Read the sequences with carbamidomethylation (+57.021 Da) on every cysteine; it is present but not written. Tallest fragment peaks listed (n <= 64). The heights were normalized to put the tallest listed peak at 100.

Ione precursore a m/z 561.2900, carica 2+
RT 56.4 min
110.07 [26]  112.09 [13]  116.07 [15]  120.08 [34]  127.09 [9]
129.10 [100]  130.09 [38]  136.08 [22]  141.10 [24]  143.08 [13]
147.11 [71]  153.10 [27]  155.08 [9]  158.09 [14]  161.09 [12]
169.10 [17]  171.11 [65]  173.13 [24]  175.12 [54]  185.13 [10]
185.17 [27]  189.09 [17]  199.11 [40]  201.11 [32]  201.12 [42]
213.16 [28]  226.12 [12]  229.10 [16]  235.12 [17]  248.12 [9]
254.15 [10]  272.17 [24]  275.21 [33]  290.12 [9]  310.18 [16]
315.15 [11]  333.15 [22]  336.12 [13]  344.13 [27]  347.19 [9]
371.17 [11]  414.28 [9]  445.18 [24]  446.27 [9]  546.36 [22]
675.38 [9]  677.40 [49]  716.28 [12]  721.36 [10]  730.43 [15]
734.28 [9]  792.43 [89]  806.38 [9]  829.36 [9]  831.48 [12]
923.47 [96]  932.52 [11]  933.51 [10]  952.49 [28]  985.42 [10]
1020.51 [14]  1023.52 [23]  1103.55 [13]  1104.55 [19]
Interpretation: TPMDMGTIKK
Conf.: 0.99
Modifications: none
Molecular formula: C47H84N12O15S2
Monoisotopic mass: 1120.5621 Da
Precursor error: +3.0 ppm
Intensity explained: 45%
Protein's organism: Homo sapiens
Precursor neutral mass: 1120.565 Da
Explained peaks:
147.11 → y1+
275.21 → y2+
546.36 → y5+
677.40 → y6+
792.43 → y7+
923.47 → y8+
199.11 → b2+
445.18 → b4+
734.28 → b7+
129.10 → y1-H2O+
130.09 → y1-NH3+
716.28 → b7-H2O+
829.36 → b8-H2O+
171.11 → a2+
290.12 → int MGT
344.13 → int PMD

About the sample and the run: The sample was prepared from Homo sapiens. The sample: strain: HEK293T; material: cells; method: Q Exactive, data-dependent MS/MS. The sample was digested using trypsin. The peptide ions were fragmented by HCD.